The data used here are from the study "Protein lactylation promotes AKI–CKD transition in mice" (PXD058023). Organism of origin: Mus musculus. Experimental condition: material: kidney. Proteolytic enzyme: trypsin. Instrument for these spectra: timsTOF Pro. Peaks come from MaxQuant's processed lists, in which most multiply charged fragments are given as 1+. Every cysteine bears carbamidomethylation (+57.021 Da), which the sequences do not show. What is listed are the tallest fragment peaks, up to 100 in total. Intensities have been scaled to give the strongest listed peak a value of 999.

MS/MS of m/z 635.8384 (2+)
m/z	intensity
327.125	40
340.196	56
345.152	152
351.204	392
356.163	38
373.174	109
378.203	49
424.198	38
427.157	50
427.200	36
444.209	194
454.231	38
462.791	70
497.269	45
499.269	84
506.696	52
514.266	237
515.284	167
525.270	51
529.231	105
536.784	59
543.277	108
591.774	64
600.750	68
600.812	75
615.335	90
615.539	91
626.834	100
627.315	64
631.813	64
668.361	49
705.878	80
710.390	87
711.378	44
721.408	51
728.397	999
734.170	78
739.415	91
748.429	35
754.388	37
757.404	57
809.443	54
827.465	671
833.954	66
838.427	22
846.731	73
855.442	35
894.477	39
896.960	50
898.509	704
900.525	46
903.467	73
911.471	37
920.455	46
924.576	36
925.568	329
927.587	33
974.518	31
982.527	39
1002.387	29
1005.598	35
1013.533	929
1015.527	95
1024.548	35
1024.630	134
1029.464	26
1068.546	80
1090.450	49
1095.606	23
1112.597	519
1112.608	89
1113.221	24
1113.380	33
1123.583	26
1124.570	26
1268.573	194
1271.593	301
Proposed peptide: ASVDAVK(hib)YFGK (90%)
PTMs: hydroxyisobutyrylation on K7 | Error: +1.4 ppm | Intensity explained: 58% | From protein: Collagen alpha-1(VI) chain (Col6a1, Q04857) | Precursor neutral mass: 1269.662 Da
Fragment annotation: [(351.204, "y3"), (373.174, "b4"), (378.203, "internal K(hib)Y"), (444.209, "b5"), (514.266, "y4"), (515.284, "a6"), (525.270, "b6-H2O"), (543.277, "b6"), (626.834, "precursor-H2O++"), (627.315, "precursor-NH3++"), (711.378, "y5-NH3"), (728.397, "y5"), (757.404, "b7"), (827.465, "y6"), (898.509, "y7"), (920.455, "b8"), (1013.533, "y8"), (1112.597, "y9"), (1124.570, "b10")]